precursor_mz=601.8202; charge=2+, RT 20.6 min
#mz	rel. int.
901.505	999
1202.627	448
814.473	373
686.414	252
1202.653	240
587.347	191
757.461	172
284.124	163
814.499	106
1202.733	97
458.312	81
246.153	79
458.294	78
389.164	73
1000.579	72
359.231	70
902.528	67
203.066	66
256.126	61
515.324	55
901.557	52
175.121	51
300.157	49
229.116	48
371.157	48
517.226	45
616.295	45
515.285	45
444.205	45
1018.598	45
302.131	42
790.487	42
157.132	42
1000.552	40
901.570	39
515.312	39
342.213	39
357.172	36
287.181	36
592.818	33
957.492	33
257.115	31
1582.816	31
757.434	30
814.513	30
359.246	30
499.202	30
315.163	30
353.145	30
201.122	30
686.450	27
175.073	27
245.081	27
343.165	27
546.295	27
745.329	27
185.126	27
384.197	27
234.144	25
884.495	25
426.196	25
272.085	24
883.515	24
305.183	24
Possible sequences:
1) N(deam)SVSGAVEVLAR - near certain, 99%
Molecular formula: C50H87N15O19
Calculated mass: 1201.6303 Da
Intensity explained: 71%
Bond coverage: 10 of 11
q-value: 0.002
Observed mass: 1201.626 Da
Assigned peaks:
| m/z | ion |
|---|---|
| 157.132 | internal LA-CO |
| 175.073 | a2 |
| 175.121 | y1 |
| 185.126 | internal LA |
| 201.122 | internal VE-CO |
| 203.066 | b2 |
| 229.116 | internal VE |
| 246.153 | y2 |
| 284.124 | b3-H2O |
| 300.157 | internal AVE |
| 302.131 | b3 |
| 315.163 | internal VSGA |
| 342.213 | y3-NH3 |
| 357.172 | internal GAVE |
| 359.246 | y3 |
| 371.157 | b4-H2O |
| 389.164 | b4 |
| 458.312 | y4 |
| 499.202 | b6-H2O |
| 517.226 | b6 |
| 587.347 | y5 |
| 592.818 | p-H2O^2+ |
| 616.295 | b7 |
| 686.414 | y6 |
| 745.329 | b8 |
| 757.461 | y7 |
| 814.473 | y8 |
| 883.515 | y9-H2O |
| 884.495 | y9-NH3 |
| 901.505 | y9 |
| 957.492 | b10 |
| 1000.579 | y10 |
| 1202.627 | p |

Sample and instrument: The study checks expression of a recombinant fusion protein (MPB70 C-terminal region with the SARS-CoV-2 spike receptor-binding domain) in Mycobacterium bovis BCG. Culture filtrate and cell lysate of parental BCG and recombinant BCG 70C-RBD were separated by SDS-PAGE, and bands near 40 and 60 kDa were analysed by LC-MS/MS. The peptides result from digestion with trypsin. The mass spectrometer was TripleTOF 5600.